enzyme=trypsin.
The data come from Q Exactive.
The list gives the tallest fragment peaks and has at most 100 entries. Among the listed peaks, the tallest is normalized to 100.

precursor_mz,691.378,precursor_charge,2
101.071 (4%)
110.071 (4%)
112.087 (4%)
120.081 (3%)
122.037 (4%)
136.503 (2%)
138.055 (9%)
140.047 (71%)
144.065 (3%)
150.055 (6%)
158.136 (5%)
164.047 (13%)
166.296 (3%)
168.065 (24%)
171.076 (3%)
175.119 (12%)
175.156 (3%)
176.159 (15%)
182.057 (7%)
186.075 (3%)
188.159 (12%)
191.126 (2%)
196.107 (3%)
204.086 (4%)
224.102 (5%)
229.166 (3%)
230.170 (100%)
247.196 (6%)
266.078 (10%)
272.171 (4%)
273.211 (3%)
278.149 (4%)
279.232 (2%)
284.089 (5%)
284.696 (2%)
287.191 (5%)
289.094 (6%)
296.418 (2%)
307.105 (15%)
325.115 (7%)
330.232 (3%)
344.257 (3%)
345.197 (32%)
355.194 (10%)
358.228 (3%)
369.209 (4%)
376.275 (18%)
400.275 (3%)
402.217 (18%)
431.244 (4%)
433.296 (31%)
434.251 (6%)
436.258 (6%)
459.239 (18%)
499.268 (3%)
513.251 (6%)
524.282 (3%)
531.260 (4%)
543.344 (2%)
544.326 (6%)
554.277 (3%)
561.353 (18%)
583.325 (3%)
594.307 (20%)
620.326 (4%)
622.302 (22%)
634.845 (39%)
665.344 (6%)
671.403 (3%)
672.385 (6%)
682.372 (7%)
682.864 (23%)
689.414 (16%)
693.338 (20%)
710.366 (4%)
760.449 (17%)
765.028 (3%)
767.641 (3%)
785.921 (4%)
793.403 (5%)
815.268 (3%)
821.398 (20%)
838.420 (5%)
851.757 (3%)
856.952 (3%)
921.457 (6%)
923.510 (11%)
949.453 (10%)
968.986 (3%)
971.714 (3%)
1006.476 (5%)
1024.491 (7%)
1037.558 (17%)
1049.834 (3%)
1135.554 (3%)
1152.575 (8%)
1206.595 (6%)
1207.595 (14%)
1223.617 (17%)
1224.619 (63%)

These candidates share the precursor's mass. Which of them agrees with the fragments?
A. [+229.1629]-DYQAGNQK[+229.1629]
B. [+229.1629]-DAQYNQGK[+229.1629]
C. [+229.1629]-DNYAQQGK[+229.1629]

C ([+229.1629]-DNYAQQGK[+229.1629]).

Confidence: 0.99
Marked peaks:
y1 376.275
y2 433.296
y3 561.353
y4 689.414
y5 760.449
y6 923.510
y7 1037.558
b1 345.197
b2 459.239
b3 622.302
b4 693.338
b5 821.398
b6 949.453
b7 1006.476
y3-H2O 543.344
y3-NH3 544.326
y4-H2O 671.403
y4-NH3 672.385
a2 431.244
a3 594.307
a4 665.344
a5 793.403
a6 921.457
precursor-H2O++ 682.372
precursor-NH3++ 682.864
imm Q 101.071
tag ion 230.170